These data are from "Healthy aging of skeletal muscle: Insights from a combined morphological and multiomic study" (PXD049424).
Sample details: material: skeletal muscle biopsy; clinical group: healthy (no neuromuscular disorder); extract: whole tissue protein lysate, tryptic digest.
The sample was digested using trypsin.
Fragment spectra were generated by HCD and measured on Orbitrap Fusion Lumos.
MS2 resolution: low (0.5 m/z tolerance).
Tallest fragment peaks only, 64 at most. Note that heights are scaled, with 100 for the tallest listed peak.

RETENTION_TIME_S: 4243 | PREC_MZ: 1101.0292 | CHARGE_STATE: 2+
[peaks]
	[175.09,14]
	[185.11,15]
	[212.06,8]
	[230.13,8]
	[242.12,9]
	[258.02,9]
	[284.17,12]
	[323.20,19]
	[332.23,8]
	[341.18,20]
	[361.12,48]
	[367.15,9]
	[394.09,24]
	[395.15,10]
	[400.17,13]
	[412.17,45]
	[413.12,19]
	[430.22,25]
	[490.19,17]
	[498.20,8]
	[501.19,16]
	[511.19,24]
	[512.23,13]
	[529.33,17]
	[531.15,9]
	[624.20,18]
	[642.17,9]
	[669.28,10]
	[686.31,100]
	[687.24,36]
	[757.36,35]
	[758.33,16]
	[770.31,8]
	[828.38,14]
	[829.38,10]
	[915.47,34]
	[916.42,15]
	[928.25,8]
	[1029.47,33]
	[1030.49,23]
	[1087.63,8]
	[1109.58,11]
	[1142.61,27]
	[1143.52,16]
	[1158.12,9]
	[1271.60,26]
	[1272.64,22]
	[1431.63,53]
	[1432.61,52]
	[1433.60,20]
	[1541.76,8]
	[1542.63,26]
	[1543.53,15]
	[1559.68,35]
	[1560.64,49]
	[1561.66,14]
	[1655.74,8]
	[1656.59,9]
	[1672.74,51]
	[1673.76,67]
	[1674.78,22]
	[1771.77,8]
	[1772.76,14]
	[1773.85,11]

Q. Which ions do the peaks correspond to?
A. 175.09: y1 | 361.12: y2 | 490.19: y3 | 686.31: y5 | 757.36: y6 | 828.38: y7 | 915.47: y8 | 1029.47: y9 | 1142.61: y10 | 1271.60: y11 | 1431.63: y12 | 1559.68: y13 | 1672.74: y14 | 1771.77: y15 | 258.02: b3 | 430.22: b5 | 529.33: b6 | 642.17: b7 | 770.31: b8 | 669.28: y5-NH3 | 1541.76: y13-H2O | 1542.63: y13-NH3 | 1655.74: y14-NH3 | 341.18: b4-H2O | 412.17: b5-H2O | 511.19: b6-H2O | 624.20: b7-H2O | 230.13: a3 | 501.19: a6 | 687.24: y5+i | 758.33: y6+i | 916.42: y8+i | 1030.49: y9+i | 1143.52: y10+i | 1272.64: y11+i | 1432.61: y12+i | 1543.53: y13-NH3+i | 1656.59: y14-NH3+i

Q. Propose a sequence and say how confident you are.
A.
1) EGATAVLQC[Carbamidomethyl]ELNSAAPVEWR (probable)